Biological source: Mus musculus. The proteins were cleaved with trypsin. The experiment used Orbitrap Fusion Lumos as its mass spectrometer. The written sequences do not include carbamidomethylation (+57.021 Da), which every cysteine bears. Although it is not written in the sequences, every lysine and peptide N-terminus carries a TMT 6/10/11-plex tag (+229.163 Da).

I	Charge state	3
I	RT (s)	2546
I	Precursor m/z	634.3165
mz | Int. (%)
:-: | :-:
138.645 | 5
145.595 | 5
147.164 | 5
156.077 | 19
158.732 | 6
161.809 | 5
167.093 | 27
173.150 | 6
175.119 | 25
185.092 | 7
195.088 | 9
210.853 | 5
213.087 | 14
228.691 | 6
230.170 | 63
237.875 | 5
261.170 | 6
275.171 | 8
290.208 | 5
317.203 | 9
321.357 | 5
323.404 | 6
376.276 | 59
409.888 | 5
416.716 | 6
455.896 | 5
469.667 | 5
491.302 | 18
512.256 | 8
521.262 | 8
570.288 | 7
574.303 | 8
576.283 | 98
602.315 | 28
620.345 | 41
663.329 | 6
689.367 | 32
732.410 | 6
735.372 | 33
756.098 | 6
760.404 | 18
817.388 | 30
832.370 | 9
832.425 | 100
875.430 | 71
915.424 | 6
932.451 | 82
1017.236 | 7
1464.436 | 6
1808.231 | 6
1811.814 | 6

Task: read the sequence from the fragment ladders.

Converting the precursor at m/z 634.3165 (3+) to neutral mass gives 1899.928 Da.

y ladder from the C-terminus, baseline water + proton = 19.018:
y1 376.276: +357.258 = K(+229.16)
y2 491.302: +115.026 = D
y3 620.345: +129.043 = E
y4 735.372: +115.027 = D
y5 832.425: +97.053 = P
Step from the last y ion to MH+: 1068.51 = residues left unassigned

b series | from N-terminus | start H+ (1.007):
b1 317.203: +316.196 = S with the terminal +229.16
b? 576.283: +259.080 = a mass that would fit C(+57.02) + V, or M + Q
b? 689.367: +113.084 = L/I
b? 760.404: +71.037 = A
b? 875.430: +115.026 = D
b? 932.451: +57.021 = G

Across the two ladders, b 932.451 to the complement of y 832.425: 137.07 = H

Reading, N- to C-terminus: S[259.080]LADGHPDEDK (unresolved stretches are given as masses). Leu and Ile weigh the same, so both are written L.

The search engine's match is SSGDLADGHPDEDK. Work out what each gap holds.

259.080: SGD, 259.080 by calculation
The peptide's calculated mass is 1899.922 Da.

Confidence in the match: 99%
What each peak is:
- 376.28: y1
- 491.30: y2
- 620.35: y3
- 735.37: y4
- 832.43: y5
- 416.72: y5(2+)
- 663.33: y10(2+)
- 317.20: b1
- 576.28: b4
- 689.37: b5
- 760.40: b6
- 875.43: b7
- 932.45: b8
- 732.41: a6
- 167.09: internal-GH-CO
- 185.09: internal-PD-CO
- 195.09: internal-GH
- 213.09: internal-PD
- 230.17: whole tag